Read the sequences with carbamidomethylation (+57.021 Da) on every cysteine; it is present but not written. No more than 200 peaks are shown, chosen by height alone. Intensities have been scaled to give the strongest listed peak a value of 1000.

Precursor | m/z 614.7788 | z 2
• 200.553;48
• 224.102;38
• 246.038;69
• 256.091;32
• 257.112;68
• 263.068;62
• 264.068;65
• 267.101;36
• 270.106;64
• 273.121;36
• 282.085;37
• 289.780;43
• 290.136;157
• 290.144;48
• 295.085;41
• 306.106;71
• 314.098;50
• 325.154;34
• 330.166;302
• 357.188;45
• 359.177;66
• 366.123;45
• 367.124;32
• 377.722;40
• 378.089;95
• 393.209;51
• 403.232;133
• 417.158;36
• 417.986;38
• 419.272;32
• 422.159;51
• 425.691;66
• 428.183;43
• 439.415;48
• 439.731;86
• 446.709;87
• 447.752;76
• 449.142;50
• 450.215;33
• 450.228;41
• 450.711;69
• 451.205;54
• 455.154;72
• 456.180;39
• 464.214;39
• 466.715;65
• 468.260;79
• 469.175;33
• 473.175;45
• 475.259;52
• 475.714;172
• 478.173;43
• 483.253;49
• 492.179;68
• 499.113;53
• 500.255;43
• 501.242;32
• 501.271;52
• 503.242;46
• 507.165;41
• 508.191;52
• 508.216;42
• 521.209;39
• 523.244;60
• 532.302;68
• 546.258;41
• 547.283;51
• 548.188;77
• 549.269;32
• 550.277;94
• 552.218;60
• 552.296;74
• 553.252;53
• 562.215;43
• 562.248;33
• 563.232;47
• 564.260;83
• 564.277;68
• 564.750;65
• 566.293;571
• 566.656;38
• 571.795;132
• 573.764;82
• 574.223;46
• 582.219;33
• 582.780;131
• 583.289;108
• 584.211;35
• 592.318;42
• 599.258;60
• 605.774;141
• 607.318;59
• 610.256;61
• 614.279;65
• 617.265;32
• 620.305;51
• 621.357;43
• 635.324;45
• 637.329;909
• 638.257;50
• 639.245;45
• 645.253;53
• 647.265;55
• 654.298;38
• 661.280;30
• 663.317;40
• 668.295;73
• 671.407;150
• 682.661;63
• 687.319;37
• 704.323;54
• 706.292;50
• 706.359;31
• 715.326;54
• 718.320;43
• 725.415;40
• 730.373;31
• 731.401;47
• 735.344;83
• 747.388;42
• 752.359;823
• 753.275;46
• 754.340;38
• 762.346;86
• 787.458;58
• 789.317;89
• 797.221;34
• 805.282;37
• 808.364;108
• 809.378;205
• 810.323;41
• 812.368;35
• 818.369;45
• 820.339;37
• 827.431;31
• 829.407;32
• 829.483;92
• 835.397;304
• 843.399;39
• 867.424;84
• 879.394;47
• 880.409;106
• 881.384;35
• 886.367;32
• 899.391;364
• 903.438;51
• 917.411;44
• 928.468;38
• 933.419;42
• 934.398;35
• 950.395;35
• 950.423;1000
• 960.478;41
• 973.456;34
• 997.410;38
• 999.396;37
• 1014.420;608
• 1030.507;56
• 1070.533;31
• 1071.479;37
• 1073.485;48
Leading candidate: TLDM[+15.9949]DAYLDR
Conf.: almost certain, 99%
Monoisotopic mass: 1227.5442 Da
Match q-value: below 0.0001
Source protein: Amino-acid acetyltransferase, mitochondrial (arg6, O94330)
Neutral mass: 1227.543 Da
Order not shown by the fragments: D9-R10
Matched peaks:
| m/z | ion |
|---|---|
| 273.12 | y2-NH3 |
| 290.14 | y2 |
| 330.17 | b3 |
| 403.23 | y3 |
| 549.27 | y4-NH3 |
| 564.26 | y9²⁺ |
| 566.29 | y4 |
| 574.22 | b5-H2O |
| 582.78 | p-CH4SO²⁺ |
| 605.77 | p-H2O²⁺ |
| 620.31 | y5-NH3 |
| 637.33 | y5 |
| 645.25 | b6-H2O |
| 752.36 | y6 |
| 835.40 | y7-CH4SO |
| 881.38 | y7-H2O |
| 899.39 | y7 |
| 950.42 | y8-CH4SO |
| 1014.42 | y8 |

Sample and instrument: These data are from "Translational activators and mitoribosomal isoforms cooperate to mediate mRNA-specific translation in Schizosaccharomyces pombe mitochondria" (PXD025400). The specimen is from Schizosaccharomyces pombe 927. Anti-cMyc immunoprecipitation from mitochondria (Mg2+), short SDS-PAGE migration, Coomassie staining, in-gel trypsin digestion; nanoElute C18 Aurora column 100 min gradient, timsTOF Pro PASEF DDA, m/z 100-1700. Digest: trypsin. MS instrument: timsTOF Pro.